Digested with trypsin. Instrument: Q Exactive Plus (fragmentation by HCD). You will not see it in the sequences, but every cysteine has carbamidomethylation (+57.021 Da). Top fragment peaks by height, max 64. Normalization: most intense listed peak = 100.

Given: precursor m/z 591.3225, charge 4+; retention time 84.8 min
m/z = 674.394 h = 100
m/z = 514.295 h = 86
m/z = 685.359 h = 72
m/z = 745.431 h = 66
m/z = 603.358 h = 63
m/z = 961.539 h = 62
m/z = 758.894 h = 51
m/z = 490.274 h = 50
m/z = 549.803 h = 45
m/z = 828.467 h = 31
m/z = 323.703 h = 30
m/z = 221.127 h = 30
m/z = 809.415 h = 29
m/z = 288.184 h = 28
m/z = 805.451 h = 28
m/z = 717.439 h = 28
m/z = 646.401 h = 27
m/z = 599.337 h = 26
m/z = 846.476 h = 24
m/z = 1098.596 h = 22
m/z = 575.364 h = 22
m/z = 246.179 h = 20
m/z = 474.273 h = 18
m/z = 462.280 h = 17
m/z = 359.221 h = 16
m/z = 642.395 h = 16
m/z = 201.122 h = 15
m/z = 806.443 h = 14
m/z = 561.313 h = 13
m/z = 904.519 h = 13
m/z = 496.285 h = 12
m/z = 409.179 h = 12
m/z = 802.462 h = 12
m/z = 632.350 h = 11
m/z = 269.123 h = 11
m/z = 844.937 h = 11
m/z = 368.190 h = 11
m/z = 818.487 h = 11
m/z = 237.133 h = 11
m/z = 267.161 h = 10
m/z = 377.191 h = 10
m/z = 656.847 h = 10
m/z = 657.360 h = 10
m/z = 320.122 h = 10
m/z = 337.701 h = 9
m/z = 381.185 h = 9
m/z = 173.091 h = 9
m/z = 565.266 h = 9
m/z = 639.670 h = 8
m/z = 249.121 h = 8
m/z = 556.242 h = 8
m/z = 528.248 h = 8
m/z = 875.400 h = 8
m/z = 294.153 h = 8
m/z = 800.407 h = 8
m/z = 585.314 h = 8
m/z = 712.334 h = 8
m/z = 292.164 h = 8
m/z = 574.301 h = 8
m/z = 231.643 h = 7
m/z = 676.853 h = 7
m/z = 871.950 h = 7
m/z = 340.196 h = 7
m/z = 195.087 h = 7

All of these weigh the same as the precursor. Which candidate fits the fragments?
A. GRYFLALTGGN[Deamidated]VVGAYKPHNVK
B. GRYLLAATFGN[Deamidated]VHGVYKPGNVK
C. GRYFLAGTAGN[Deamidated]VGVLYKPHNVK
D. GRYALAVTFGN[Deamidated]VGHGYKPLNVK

Option: B; peptide: GRYLLAATFGN[Deamidated]VHGVYKPGNVK. Per candidate, the matched b and y ions number 3 for A, 21 for B, 2 for C and 5 for D.

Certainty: firm, 98%
Matched peaks:
internal AT 173.09
internal HG 195.09
internal TF-CO 221.13
internal VH 237.13
y2 246.18
internal TF 249.12
internal PGN 269.12
internal YK 292.16
internal VHG 294.15
internal FGN[Deamidated] 320.12
b6++ 337.70
internal PGNV 368.19
b3 377.19
internal GN[Deamidated]VH 409.18
a4 462.28
b4 490.27
y5 514.30
y10++ 549.80
a5 575.36
y11++ 599.34
b5 603.36
y6 642.40
a6 646.40
y12++ 656.85
b6 674.39
y13-NH3++ 676.85
y13++ 685.36
a7 717.44
b7 745.43
y14++ 758.89
y15-H2O++ 800.41
y7 805.45
y15++ 809.42
a8 818.49
b8-H2O 828.47
y16++ 844.94
b8 846.48
y8 904.52
y9 961.54
y10 1098.60